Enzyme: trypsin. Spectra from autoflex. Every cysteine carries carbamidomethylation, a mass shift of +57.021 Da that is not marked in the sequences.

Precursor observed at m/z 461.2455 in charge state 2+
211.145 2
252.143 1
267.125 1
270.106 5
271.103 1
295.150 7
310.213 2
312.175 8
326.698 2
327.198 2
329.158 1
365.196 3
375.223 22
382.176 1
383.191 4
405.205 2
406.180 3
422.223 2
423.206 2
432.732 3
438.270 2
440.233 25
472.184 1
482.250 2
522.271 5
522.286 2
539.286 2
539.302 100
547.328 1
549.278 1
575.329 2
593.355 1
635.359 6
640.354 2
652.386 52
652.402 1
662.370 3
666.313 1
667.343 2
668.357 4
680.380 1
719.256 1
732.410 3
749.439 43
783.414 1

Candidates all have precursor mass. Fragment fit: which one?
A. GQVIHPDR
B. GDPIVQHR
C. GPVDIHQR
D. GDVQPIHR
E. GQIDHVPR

The answer is B.

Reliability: 99%
Annotation: 211.145 -> internal-PI | 270.106 -> b3 | 295.150 -> y2-17 | 310.213 -> internal-PIV | 312.175 -> y2 | 326.698 -> y5^2+ | 375.223 -> y6^2+ | 383.191 -> b4 | 422.223 -> y3-18 | 423.206 -> y3-17 | 432.732 -> y7^2+ | 438.270 -> internal-PIVQ | 440.233 -> y3 | 522.271 -> y4-17 | 539.302 -> y4 | 575.329 -> internal-PIVQH | 635.359 -> y5-17 | 652.386 -> y5 | 732.410 -> y6-17 | 749.439 -> y6